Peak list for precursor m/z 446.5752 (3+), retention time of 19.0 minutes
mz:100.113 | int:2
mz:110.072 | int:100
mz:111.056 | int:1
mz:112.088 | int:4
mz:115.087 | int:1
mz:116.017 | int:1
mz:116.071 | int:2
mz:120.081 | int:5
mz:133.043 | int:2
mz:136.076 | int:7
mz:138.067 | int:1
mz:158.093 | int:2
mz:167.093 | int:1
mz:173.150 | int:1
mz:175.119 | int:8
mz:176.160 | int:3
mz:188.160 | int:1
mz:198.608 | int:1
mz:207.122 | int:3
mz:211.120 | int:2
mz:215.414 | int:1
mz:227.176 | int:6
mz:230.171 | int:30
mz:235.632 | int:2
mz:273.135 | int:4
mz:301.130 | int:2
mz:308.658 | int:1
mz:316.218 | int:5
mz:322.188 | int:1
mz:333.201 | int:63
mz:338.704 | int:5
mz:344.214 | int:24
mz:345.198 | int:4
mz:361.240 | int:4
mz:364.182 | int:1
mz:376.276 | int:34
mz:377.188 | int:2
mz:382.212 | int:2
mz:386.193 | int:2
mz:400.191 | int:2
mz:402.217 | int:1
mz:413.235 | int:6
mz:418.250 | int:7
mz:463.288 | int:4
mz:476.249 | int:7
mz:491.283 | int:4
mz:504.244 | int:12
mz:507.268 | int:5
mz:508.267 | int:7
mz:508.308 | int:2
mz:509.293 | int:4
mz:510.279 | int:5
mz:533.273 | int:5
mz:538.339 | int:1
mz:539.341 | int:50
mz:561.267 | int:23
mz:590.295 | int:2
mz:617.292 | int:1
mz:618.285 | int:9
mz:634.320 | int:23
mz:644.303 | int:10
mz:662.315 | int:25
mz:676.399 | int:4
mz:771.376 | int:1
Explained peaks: 376.28 = y1, 539.34 = y2, 676.40 = y3, 338.70 = y3 2+, 344.21 = b1, 504.24 = b2, 561.27 = b3, 662.32 = b4, 400.19 = b5 2+, 644.30 = b4-H2O, 316.22 = a1, 476.25 = a2, 533.27 = a3, 634.32 = a4, 273.14 = int HY-CO, 301.13 = int HY, 110.07 = imm(H), 133.04 = imm(C(cam)), 136.08 = imm(Y), 230.17 = whole tag
Candidate peptides:
#1 [TMT6plex]-NC[Carbamidomethyl]GTHYK[TMT6plex], firm
PTMs: a TMT 6/10/11-plex tag on the N-terminus, carbamidomethylation on C2 and a TMT 6/10/11-plex tag on K7
Chemical formula: C52[13C]8H94N14[15N]2O16S
Monoisotopic mass: 1336.6964 Da
Mass error: +5.5 ppm
Matched intensity: 67%
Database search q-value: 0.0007
Termini: one end was not made by the enzyme

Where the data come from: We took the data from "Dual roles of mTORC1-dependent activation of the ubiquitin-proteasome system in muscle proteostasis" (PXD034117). Organism of origin: Mus musculus. Peptides were generated by digestion with trypsin. Note that the instrument was Q Exactive HF.